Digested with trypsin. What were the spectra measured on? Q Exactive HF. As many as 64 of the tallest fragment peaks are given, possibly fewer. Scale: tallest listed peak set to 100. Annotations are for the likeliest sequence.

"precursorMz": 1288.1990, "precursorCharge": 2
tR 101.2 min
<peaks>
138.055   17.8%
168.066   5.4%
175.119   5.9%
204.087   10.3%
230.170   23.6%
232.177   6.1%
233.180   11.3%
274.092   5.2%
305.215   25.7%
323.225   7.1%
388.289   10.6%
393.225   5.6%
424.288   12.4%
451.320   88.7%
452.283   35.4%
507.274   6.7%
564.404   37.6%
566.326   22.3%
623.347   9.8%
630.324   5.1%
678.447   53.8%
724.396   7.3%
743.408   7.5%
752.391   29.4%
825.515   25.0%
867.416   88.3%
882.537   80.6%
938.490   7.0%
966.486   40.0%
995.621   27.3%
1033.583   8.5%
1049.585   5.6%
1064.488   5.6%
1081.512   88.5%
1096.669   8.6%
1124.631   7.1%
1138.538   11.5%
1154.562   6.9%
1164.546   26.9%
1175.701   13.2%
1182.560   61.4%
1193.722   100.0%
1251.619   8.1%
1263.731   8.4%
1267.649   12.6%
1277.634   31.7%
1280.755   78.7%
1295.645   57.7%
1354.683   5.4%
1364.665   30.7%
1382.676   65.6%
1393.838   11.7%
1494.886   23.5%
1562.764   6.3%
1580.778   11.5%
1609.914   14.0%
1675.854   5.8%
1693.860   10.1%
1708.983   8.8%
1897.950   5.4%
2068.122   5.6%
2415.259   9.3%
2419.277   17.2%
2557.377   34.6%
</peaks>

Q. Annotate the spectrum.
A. 305.215 -> cleaved tag | 424.288 -> a1 | 451.320 -> y1 | 452.283 -> b1 | 564.404 -> y2 | 566.326 -> b2 | 623.347 -> b3 | 630.324 -> internal-PTLGFN | 678.447 -> y3 | 724.396 -> a4 | 752.391 -> b4 | 825.515 -> y4 | 867.416 -> b5 | 882.537 -> y5 | 938.490 -> a6 | 966.486 -> b6 | 995.621 -> y6 | 1064.488 -> b7-NH3 | 1081.512 -> b7 | 1096.669 -> y7 | 1154.562 -> a8 | 1164.546 -> b8-H2O | 1175.701 -> y8-H2O | 1182.560 -> b8 | 1193.722 -> y8 | 1263.731 -> y9-NH3 | 1267.649 -> a9 | 1277.634 -> b9-H2O | 1280.755 -> y9 | 1295.645 -> b9 | 1354.683 -> a10 | 1364.665 -> b10-H2O | 1382.676 -> b10 | 1393.838 -> y10 | 1494.886 -> y11 | 1562.764 -> b12-H2O | 1580.778 -> b12 | 1609.914 -> y12 | 1675.854 -> b13-H2O | 1693.860 -> b13 | 1708.983 -> y13 | 1897.950 -> b15

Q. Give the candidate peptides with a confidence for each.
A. [TMTpro]-FNGEDVDTISPTLGFNIK[TMTpro]
Probability correct: 99%

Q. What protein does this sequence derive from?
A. ADP-ribosylation factor-like protein 2 (Arl2, O08697), residues 36 to 53.

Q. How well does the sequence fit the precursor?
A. The error is +0.3 ppm relative to the theoretical m/z of 1288.1986.

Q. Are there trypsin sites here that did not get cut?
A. No, none.

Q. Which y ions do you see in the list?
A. y1, y2, y3, y4, y5, y6, y7, y8, y9, y10, y11, y12 and y13.